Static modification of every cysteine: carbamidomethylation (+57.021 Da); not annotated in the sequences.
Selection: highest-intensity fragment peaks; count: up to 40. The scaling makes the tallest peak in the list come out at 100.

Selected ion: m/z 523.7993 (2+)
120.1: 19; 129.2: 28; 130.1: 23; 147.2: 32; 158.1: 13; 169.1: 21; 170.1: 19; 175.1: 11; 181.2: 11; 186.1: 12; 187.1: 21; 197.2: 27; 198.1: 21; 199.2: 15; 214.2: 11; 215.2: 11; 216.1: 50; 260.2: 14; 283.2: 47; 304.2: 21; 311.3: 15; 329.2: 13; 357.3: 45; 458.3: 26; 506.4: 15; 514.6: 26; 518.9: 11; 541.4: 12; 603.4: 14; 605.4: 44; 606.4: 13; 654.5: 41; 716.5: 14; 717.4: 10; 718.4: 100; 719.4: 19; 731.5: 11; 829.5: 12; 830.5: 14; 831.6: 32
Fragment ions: 147.2 = y1+, 260.2 = y2+, 357.3 = y3+, 458.3 = y4+, 605.4 = y5+, 718.4 = y6+, 831.6 = y7+, 216.1 = b3+, 329.2 = b4+, 129.2 = y1-H2O+, 311.3 = b4-H2O+, 606.4 = y5+ 13C, 719.4 = y6+ 13C
Top hit: GGTLLM[+15.9949]TPLK [99%]
Mods: oxidation on M6; Formula: C46H83N11O14S; Calculated mass: 1045.5842 Da; Backbone bonds with an ion: 7 of 9; From protein: Flagellar P-ring protein (flgI, P57426); Residues: 124-133; Observed mass: 1045.584 Da; Residues whose order the peaks leave open: G1-T3

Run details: Origin (species): Buchnera aphidicola str. APS (Acyrthosiphon pisum). Proteolytic enzyme: trypsin. Acquired on Orbitrap Fusion. Fragments were measured at unit resolution, so match them within 0.5 m/z.